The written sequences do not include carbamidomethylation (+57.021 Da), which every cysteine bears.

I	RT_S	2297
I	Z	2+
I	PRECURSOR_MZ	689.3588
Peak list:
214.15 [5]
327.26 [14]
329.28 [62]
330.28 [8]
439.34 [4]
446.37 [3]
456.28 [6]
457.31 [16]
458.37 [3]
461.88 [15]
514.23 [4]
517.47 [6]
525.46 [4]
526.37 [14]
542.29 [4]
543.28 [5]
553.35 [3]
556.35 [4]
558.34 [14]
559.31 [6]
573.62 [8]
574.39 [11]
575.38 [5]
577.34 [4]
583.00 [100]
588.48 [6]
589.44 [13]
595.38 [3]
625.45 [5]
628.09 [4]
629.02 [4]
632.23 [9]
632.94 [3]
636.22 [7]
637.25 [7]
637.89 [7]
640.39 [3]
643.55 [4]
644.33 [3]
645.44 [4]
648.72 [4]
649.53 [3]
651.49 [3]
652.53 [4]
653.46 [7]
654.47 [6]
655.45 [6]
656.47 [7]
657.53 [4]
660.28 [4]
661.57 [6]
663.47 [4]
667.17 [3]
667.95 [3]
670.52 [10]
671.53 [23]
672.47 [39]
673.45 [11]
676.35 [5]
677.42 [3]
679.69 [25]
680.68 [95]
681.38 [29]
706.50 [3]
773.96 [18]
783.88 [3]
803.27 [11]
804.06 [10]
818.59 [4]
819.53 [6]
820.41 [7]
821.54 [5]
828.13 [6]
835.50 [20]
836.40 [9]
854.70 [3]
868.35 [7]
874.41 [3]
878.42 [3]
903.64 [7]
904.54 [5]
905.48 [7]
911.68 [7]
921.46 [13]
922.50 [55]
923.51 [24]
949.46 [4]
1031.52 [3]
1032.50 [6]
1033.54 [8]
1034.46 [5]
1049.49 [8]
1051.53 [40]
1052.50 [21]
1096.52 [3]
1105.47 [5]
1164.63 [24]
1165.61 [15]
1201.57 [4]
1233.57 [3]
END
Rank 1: NVLESYNTKPGR
Est. probability: 99%
Chemical formula: C59H96N18O20
Theoretical neutral mass: 1376.7048 Da
Precursor mass error: -1.3 ppm
Explained intensity: 61%
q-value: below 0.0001
Order not shown by the fragments: P10-R12
Assigned peaks: b3 = 327.26, y3 = 329.28, b4 = 456.28, y4 = 457.31, y4 M+1 = 458.37, y8++ = 461.88, b5-NH3 or y9++ = 526.37, b5 = 543.28, y5 = 558.34, y5 M+1 = 559.31, y10++ = 583.00, y11++ = 632.23, y6 = 672.47, y6 M+1 = 673.45, precursor-H2O++ = 680.68, b6 = 706.50, b7 = 820.41, b7 M+1 = 821.54, y7 = 835.50, y7 M+1 = 836.40, y8-NH3 = 905.48, b8 = 921.46, y8 = 922.50, y8 M+1 = 923.51, b9-H2O = 1031.52, b9-NH3 = 1032.50, y9-H2O = 1033.54, b9 = 1049.49, y9 = 1051.53, y9 M+1 = 1052.50, y10 = 1164.63, y10 M+1 = 1165.61

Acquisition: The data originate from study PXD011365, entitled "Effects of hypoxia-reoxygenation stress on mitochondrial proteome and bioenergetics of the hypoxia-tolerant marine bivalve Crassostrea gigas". This sample is of Magallana gigas origin. Sample conditions: material: gill mitochondria; extract: phosphoprotein-enriched mitochondrial proteins. The peptides come from proteins digested with trypsin. Frag. method: CID. Low-resolution MS/MS; allow 0.5 m/z on fragment masses.